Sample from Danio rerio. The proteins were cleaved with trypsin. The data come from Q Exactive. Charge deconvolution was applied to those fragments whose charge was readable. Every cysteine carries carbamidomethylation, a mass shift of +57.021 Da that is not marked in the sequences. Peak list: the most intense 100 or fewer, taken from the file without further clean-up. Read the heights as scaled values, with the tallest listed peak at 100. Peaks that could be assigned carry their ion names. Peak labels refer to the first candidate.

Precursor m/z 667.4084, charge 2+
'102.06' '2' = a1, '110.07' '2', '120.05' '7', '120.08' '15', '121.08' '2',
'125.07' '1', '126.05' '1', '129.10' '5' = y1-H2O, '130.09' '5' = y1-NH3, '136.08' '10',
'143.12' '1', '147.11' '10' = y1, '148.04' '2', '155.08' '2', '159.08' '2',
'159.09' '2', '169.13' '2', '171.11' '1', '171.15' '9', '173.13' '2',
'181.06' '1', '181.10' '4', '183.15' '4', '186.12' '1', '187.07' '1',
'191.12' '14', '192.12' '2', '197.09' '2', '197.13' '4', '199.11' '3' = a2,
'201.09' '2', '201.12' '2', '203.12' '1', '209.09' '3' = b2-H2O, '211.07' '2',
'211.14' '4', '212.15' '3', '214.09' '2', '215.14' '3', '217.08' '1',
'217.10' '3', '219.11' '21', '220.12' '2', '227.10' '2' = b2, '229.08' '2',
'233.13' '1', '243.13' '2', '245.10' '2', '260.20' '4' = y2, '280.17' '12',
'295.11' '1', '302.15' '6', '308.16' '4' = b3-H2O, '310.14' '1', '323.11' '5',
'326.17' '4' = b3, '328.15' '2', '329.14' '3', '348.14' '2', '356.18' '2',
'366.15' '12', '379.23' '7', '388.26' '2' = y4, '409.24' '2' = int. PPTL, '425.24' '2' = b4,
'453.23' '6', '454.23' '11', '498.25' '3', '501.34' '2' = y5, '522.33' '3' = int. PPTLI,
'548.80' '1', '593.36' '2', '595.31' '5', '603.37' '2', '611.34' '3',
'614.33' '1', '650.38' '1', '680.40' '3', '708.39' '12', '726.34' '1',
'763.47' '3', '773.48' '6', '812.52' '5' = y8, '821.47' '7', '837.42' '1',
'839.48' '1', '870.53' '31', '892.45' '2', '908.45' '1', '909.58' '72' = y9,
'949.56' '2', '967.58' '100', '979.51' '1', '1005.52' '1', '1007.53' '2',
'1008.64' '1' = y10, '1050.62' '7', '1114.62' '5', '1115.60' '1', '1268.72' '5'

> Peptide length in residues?
It has 13 residues.

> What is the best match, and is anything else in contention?
EPVVPPTLIAGLK (secure, 99%)

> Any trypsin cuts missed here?
No missed cleavages.